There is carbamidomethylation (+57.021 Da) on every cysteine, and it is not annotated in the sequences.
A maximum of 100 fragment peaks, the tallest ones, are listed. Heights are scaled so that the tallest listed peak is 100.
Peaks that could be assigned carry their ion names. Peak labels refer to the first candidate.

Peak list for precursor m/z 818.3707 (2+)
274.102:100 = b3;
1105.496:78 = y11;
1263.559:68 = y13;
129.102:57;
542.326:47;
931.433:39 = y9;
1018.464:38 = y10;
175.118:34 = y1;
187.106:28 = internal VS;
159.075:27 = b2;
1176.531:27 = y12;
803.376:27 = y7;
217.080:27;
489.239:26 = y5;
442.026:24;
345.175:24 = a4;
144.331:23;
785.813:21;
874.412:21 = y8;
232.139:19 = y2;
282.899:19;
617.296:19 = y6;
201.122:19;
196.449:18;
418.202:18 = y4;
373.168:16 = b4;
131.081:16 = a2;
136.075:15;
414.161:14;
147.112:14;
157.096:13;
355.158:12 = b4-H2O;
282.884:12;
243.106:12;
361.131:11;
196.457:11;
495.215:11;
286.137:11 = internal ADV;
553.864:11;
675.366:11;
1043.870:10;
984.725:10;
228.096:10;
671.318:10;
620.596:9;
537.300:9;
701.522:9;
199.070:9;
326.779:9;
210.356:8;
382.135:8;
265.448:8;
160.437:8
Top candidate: SADVSASSGAWQAGEGR
Posterior probability: 0.99
Mods: none | Error: -1.0 ppm | Share of listed intensity explained: 56% | Bond coverage: 14 of 16 | Protein: Protein phosphatase 6, regulatory subunit 2a (PPP6R2, A0A671Y9Z8) | Protein positions: 780-796 | Protein's organism: Sparus aurata | Precursor neutral mass: 1634.727 Da | Order not fixed by the main ion series: S1-A2, G14-E15

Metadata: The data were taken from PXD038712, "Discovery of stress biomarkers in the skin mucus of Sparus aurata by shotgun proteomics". The specimen is from Sparus aurata. Recorded for this sample: material: skin mucus; treatment: hypoxia. The protease here was trypsin. The peptides were measured on Q Exactive.